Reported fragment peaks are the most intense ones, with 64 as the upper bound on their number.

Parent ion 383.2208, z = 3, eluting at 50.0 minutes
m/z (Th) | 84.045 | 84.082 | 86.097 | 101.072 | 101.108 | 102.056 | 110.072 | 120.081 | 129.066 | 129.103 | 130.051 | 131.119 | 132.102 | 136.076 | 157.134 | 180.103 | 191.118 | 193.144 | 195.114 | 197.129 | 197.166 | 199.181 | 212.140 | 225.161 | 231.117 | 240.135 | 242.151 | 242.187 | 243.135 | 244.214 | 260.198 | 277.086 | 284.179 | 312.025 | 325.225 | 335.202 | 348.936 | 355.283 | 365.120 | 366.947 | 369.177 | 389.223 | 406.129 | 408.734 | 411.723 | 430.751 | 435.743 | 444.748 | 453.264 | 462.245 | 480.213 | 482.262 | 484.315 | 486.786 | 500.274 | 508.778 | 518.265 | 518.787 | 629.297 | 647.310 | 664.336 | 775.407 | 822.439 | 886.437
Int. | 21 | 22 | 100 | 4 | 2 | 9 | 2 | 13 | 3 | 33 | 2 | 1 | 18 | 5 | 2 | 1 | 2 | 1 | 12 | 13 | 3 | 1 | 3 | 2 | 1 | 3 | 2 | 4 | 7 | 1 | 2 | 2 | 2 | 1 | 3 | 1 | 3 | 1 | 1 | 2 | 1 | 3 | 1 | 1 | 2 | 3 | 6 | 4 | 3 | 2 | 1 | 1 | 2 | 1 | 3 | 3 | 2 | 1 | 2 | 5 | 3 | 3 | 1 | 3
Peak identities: y1 at 132.102; b2 at 242.187; b3 at 389.223; b3^2 at 195.114; b4 at 518.265; b5 at 647.310; b6 at 775.407; b7^2 at 444.748; b8^2 at 508.778; y2-H2O at 242.151; y2-NH3 at 243.135; y4-NH3 at 484.315; b2-NH3 at 225.161; b3-CH4SO at 325.225; b5-H2O at 629.297; b7-H2O^2 at 435.743; a1 at 101.108; M[Oxidation]E internal at 277.086; M[Oxidation]EE internal at 406.129; EEKI internal at 500.274; immonium E-H2O at 84.045; immonium K-NH3 at 84.082; immonium L/I at 86.097; immonium Q at 101.072; immonium E at 102.056
ID: KIM[Oxidation]EEKIQI
Est. probability: 0.95
PTMs: oxidation on M3 | Chemical formula: C50H90N12O16S | Calculated monoisotopic mass: 1146.6318 Da | Error: +7.6 ppm | Matched intensity: 65% | Bonds covered: 7 of 8 | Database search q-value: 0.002 | Protein: E3 ubiquitin-protein ligase XIAP (XIAP, P98170) | Protein positions: 391-399 | Precursor neutral mass: 1146.641 Da | Order not shown by the fragments: K1-I2

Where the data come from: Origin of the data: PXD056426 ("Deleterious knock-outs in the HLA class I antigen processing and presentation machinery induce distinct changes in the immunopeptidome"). The biological source of the sample is Homo sapiens. Sample details: strain: HAP1; material: cultured cells; extract: HLA class I immunopeptides (W6/32 immunoprecipitation). These are peptides measured without any protease digest. Instrument = Q Exactive HF; fragmentation = HCD.